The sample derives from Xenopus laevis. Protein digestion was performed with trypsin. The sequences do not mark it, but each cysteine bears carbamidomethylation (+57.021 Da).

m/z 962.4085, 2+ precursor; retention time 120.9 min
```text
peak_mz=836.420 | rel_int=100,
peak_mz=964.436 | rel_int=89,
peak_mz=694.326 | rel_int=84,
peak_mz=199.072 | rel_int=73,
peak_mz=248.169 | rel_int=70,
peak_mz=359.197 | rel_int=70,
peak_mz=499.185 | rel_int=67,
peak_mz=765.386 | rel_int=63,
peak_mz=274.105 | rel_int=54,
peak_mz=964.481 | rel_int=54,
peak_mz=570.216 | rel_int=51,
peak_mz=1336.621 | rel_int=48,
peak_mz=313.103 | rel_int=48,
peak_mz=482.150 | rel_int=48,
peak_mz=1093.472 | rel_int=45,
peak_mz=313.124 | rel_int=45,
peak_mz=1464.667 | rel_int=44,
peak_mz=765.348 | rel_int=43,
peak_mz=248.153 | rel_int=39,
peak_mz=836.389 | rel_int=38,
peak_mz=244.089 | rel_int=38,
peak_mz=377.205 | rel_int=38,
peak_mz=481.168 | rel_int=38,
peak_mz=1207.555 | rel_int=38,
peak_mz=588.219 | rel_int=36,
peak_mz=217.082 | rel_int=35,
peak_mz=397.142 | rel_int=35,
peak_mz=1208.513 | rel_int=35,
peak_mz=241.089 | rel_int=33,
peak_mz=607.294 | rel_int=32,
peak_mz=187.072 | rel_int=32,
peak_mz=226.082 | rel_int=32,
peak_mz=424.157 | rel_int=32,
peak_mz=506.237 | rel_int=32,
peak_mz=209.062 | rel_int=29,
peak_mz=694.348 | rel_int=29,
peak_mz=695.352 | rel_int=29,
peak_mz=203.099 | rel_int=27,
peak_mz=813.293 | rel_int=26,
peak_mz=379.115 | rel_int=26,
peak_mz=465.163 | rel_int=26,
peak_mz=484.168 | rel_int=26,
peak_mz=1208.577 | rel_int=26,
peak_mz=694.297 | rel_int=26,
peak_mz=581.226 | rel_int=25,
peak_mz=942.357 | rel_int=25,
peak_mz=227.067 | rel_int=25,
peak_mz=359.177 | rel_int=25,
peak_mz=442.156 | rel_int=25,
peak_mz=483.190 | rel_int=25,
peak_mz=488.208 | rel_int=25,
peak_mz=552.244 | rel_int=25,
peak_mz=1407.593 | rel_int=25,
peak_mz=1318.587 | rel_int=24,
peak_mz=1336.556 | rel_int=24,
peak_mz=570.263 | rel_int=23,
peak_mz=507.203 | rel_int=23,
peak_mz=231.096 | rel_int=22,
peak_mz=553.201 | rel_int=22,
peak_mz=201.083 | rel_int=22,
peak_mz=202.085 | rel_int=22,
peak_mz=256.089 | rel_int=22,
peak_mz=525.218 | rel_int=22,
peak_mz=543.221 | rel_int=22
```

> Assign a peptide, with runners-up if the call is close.
ENSEGAENEGAAASTEETK
Probability correct: 99%

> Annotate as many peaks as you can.
y2 = 248.153; y3 = 377.205; y4 = 506.237; y5 = 607.294; y6 = 694.326; y7 = 765.348; y8 = 836.389; y10 = 964.436; y11 = 1093.472; y12 = 1207.555; y13 = 1336.556; y14 = 1407.593; y15 = 1464.667; b2 = 244.089; b6 = 588.219; y3-H2O = 359.197; y13-H2O = 1318.587; b2-H2O = 226.082; b2-NH3 = 227.067; b3-H2O = 313.124; b4-H2O = 442.156; b5-H2O = 499.185; b6-H2O = 570.216; b8-H2O = 813.293; b9-H2O = 942.357; int EG = 187.072; int SE-H2O = 199.072; int AE = 201.083; int TE-CO = 203.099; int SE = 217.082; int TE = 231.096; y12 isotope = 1208.577

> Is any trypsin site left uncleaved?
No missed cleavages.

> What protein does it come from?
Myristoylated alanine-rich C-kinase substrate (marcks.L, A0A974HJJ2), residues 149 to 167.

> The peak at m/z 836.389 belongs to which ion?
For m/z 836.389, the assignment is y8: the last 8 residues (AASTEETK), charge 1+.